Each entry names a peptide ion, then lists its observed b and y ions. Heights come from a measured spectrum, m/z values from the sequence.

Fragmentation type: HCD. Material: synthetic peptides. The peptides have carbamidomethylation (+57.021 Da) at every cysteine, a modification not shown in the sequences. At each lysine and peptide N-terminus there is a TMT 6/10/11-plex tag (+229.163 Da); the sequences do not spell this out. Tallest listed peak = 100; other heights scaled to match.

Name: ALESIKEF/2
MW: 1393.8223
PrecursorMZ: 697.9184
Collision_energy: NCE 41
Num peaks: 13
166.09 7 y1
301.21 77 b1
414.29 44 b2
543.33 79 b3
550.86 24 b6^2+
615.38 18 b7^2+
630.37 100 b4
652.39 53 y3
743.45 43 b5
765.47 20 y4
852.50 43 y5
981.55 33 y6
1094.63 31 y7

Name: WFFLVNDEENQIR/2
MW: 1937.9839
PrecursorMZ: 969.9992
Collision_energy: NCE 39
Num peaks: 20
175.12 44 y1
288.20 9 y2
416.25 100 b1
530.30 32 y4
563.32 58 b2
659.35 20 y5
710.39 51 b3
788.39 55 y6
823.47 43 b4
903.42 7 y7
922.54 21 b5
1017.46 15 y8
1036.58 5 b6
1116.53 17 y9
1151.61 9 b7
1229.61 14 y10
1280.65 4 b8
1376.68 14 y11
1409.69 3 b9
1523.75 13 y12

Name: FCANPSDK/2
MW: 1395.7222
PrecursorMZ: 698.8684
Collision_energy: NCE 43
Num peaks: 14
376.28 100 y1
377.24 47 b1
491.30 17 y2
537.27 62 b2
578.33 12 y3
608.31 36 b3
675.39 78 y4
722.35 63 b4
789.43 13 y5
819.40 3 b5
860.47 8 y6
906.43 4 b6
1020.50 7 y7
1021.46 15 b7

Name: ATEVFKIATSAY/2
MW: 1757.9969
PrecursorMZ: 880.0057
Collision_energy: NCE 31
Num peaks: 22
182.08 3 y1
253.12 3 y2
301.21 25 b1
340.15 2 y3
402.26 10 b2
531.30 32 b3
567.85 57 b6^2+
624.39 68 b7^2+
630.37 25 b4
659.91 100 b8^2+
710.43 86 b9^2+
753.95 96 b10^2+
777.43 19 b5
789.47 92 b11^2+
982.58 16 y7
1129.65 21 y8
1134.69 11 b6
1228.71 15 y9
1247.78 6 b7
1318.81 4 b8
1357.76 10 y10
1458.80 15 y11

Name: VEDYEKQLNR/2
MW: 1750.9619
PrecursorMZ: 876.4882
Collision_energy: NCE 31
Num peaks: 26
175.12 33 y1
289.16 9 y2
329.24 31 b1
402.25 8 y3
444.28 8 y5^2+
458.28 24 b2
530.30 10 y4
573.31 100 b3
590.34 80 y7^2+
611.84 3 b6^2+
647.85 20 y8^2+
675.87 6 b7^2+
712.37 10 y9^2+
732.41 8 b8^2+
736.37 7 b4
789.43 21 b9^2+
865.41 32 b5
887.56 35 y5
1016.60 9 y6
1179.67 96 y7
1222.67 7 b6
1294.70 22 y8
1350.73 6 b7
1423.74 34 y9
1463.81 7 b8
1577.86 27 b9

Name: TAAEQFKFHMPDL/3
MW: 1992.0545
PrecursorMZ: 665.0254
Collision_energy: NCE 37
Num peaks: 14
247.13 7 y2
331.22 5 b1
344.18 52 y3
402.26 6 b2
473.29 14 b3
475.22 12 y4
602.33 17 b4
612.28 2 y5
617.86 87 b7^2+
691.40 100 b8^2+
730.39 12 b5
759.93 62 b9^2+
825.45 10 b10^2+
877.46 2 b6

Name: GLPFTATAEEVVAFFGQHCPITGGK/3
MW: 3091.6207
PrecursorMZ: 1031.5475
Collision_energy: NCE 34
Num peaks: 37
287.19 9 b1
376.28 5 y1
400.28 41 b2
433.30 6 y2
481.27 3 y7^2+
490.32 19 y3
549.80 12 y8^2+
591.37 22 y4
642.34 4 y10^2+
644.40 9 b4
704.45 4 y5
715.87 4 y11^2+
745.44 7 b5
789.41 3 y12^2+
801.50 100 y6
816.48 14 b6
824.93 4 y13^2+
874.46 2 y14^2+
917.53 12 b7
961.53 28 y7
988.57 10 b8
1053.04 4 y17^2+
1066.55 6 b18^2+
1098.59 12 y8
1117.61 7 b9
1139.08 2 y19^2+
1146.57 5 b19^2+
1246.65 16 b10
1283.67 5 y10
1345.72 13 b11
1430.74 4 y11
1444.79 9 b12
1515.83 7 b13
1577.81 2 y12
1648.85 1 y13
1662.89 3 b14
1809.96 1 b15

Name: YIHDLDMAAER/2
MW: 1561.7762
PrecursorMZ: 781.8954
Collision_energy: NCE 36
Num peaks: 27
175.12 48 y1
304.16 4 y2
375.20 4 y3
393.23 79 b1
436.25 7 b5^2+
446.24 7 y4
493.76 85 b6^2+
506.32 41 b2
529.24 7 y9^2+
559.28 12 b7^2+
577.28 100 y5
585.78 3 y10^2+
594.80 16 b8^2+
630.32 4 b9^2+
643.38 13 b3
692.30 8 y6
758.40 37 b4
805.39 53 y7
871.49 6 b5
920.41 19 y8
986.51 26 b6
1057.47 29 y9
1117.55 4 b7
1170.56 16 y10
1188.59 4 b8
1259.63 3 b9
1388.67 6 b10

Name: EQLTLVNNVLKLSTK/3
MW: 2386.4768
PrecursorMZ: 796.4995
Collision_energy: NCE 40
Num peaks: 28
359.21 88 b1
376.28 100 y1
477.32 29 y2
487.27 78 b2
517.85 20 y5^2+
564.36 70 y3
574.39 23 y6^2+
600.36 52 b3
623.93 6 y7^2+
677.44 75 y4
680.95 7 y8^2+
701.40 87 b4
737.97 15 y9^2+
787.51 17 y10^2+
814.49 87 b5
856.03 32 b11^2+
894.57 19 y12^2+
912.57 13 b12^2+
913.56 54 b6
951.11 9 y13^2+
1015.14 8 y14^2+
1027.60 31 b7
1034.70 33 y5
1141.64 35 b8
1240.71 49 b9
1246.85 9 y7
1353.79 19 b10
1474.94 13 y9

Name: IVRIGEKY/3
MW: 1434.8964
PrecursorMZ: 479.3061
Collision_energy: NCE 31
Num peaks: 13
182.08 21 y1
299.72 45 b3^2+
343.25 50 b1
419.75 7 y5^2+
442.32 29 b2
449.29 38 b6^2+
497.80 7 y6^2+
539.34 93 y2
547.33 33 y7^2+
668.38 36 y3
725.40 100 y4
838.49 40 y5
897.57 10 b6